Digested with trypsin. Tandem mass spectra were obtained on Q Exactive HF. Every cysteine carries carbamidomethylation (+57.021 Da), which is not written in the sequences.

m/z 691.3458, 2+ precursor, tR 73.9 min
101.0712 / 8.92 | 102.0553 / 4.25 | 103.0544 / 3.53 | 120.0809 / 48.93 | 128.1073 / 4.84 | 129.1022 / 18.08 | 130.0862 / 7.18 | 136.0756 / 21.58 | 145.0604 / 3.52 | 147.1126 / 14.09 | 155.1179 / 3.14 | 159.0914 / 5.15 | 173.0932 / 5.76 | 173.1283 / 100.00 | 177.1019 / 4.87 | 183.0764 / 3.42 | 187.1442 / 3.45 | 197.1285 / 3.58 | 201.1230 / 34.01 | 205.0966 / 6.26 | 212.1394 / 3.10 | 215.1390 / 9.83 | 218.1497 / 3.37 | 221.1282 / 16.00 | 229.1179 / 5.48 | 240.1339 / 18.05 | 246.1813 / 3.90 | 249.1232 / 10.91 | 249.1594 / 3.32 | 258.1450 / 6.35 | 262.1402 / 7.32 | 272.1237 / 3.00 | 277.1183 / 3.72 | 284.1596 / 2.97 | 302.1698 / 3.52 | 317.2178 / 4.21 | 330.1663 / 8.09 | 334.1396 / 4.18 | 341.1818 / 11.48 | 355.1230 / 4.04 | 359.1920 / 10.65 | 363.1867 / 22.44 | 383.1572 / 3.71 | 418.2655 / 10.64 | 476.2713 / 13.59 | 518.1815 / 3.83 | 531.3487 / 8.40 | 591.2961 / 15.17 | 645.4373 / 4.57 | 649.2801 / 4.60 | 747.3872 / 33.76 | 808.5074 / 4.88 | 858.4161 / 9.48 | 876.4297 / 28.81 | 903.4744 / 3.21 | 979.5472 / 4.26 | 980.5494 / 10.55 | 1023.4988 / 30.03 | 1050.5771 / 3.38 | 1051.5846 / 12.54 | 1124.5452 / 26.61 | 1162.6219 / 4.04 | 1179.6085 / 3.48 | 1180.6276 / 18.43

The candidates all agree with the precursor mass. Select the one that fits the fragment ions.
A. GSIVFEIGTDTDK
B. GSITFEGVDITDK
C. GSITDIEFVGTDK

Answer B: GSITFEGVDITDK. Matched b and y ions by option: 6 for A, 12 for B and 8 for C.

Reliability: 99%
Annotation: Imm-E = 102.0553 | Imm-F = 120.0809 | y1-H2O = 129.1022 | y1-NH3 = 130.0862 | b2 = 145.0604 | y1 = 147.1126 | int. IT-CO = 187.1442 | int. IT-H2O = 197.1285 | int. IT = 215.1390 | int. TF-CO = 221.1282 | int. DI = 229.1179 | b3-H2O = 240.1339 | int. TF = 249.1232 | b3 = 258.1450 | y2 = 262.1402 | int. GVD = 272.1237 | int. FE = 277.1183 | int. SIT-H2O = 284.1596 | int. SIT = 302.1698 | int. FEG = 334.1396 | b4-H2O = 341.1818 | b4 = 359.1920 | y3 = 363.1867 | y4 = 476.2713 | y5 = 591.2961 | y7 = 747.3872 | y8-H2O = 858.4161 | y8 = 876.4297 | y9 = 1023.4988 | y10 = 1124.5452
Further peaks fit a co-eluting peptide: TVEAGDYLLTAVK/2 at m/z 690.38, with b2 = 201.1230 | y2 = 246.1813 | y3 = 317.2178 | b3 = 330.1663 | y4 = 418.2655 | y5 = 531.3487 | y9 = 979.5472 | y10 = 1050.5771